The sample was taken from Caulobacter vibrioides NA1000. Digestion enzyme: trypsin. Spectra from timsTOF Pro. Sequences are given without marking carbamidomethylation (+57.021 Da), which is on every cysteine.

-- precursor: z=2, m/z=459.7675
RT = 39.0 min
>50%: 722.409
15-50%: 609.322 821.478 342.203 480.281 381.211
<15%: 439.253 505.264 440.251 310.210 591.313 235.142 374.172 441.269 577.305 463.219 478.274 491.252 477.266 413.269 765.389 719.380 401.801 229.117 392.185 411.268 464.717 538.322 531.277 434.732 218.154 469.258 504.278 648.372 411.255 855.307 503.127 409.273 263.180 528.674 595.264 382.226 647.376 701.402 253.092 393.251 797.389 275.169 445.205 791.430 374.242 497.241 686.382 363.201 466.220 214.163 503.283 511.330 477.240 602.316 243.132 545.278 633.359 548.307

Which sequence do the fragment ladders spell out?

With m/z 459.7675 and charge 2+, the precursor has a neutral mass of 917.520 Da.

y series, C-terminal end first, starting from the mass of water plus a proton (19.018):
y2 218.154: +199.136 = tentatively A + K, order unknown
y3 381.211: +163.057 = Y
y4 480.281: +99.070 = V
y5 609.322: +129.041 = E
y6 722.409: +113.087 = L/I
y7 821.478: +99.069 = V
Going from the last y ion to the whole peptide (MH+): 97.05 = P

b series, N-terminal residue first, counted from a proton (1.007):
b? 310.210: +309.203 = a stretch of undetermined residues
b? 439.253: +129.043 = E
b? 538.322: +99.069 = V
Interval from the last b ion to the full peptide (MH+ less H2O): 362.20 = a stretch of undetermined residues

So far the sequence reads PVLEVY<199.136>, with masses in place of the unread parts. Mass does not tell L from I, so L stands for either.

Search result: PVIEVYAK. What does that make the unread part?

- AK: calculated 199.132, observed 199.136
The whole peptide comes to 917.522 Da, against 917.520 measured.

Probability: 99%
Fragment annotation: 218.154 -> y2 | 229.117 -> int(EV) | 243.132 -> int(IE) | 310.210 -> b3 | 342.203 -> int(VIE) | 363.201 -> y3-H2O | 381.211 -> y3 | 439.253 -> b4 | 441.269 -> int(VIEV) | 463.219 -> int(EVYA) | 480.281 -> y4 | 505.264 -> int(IEVY) | 538.322 -> b5 | 591.313 -> y5-H2O | 609.322 -> y5 | 722.409 -> y6 | 821.478 -> y7